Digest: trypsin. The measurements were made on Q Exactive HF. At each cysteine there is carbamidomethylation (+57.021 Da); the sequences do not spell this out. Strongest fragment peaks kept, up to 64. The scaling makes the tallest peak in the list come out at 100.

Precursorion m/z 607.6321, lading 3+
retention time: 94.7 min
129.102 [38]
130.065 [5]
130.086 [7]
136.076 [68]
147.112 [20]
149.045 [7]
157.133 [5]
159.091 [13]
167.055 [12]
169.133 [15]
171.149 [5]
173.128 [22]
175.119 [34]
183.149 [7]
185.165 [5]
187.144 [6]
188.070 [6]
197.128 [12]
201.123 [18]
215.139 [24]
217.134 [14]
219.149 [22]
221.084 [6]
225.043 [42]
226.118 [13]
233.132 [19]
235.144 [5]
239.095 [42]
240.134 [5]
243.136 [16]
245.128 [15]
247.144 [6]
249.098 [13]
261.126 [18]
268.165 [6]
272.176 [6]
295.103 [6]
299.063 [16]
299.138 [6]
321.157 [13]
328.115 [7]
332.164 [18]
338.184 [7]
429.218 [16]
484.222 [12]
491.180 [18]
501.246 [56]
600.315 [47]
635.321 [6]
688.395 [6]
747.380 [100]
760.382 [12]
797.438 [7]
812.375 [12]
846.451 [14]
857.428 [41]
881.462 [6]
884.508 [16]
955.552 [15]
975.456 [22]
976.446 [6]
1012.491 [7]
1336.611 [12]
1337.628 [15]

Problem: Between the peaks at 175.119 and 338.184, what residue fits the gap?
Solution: The step is 163.065; tyrosine (Y) has residue mass 163.063 and matches it.

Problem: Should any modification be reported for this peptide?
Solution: No, none.

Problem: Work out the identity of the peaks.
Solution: y1 +R at 175.119, y2 +Y at 338.184, y3 +Y at 501.246, y4 +V at 600.315, y5 +F at 747.380, y6 +V at 846.451, y10 at 1336.611, b2 +IE at 243.136, b7 at 812.375, b8 +Y at 975.456, y2-NH3 at 321.157, y3-NH3 at 484.222, a2 at 215.139, int(PDD) at 328.115, int(PDDY) at 491.180, immonium Y at 136.076

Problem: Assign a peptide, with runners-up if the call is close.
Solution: IENKPDDYVFVYYR (confidence 99%)
Probably co-isolated: M(+15.99)IAPVIDELAK/2 at m/z 608.34, with y1 at 147.112, b2 at 261.126, b3 at 332.164, b4 at 429.218, y8 at 884.508, y9 at 955.552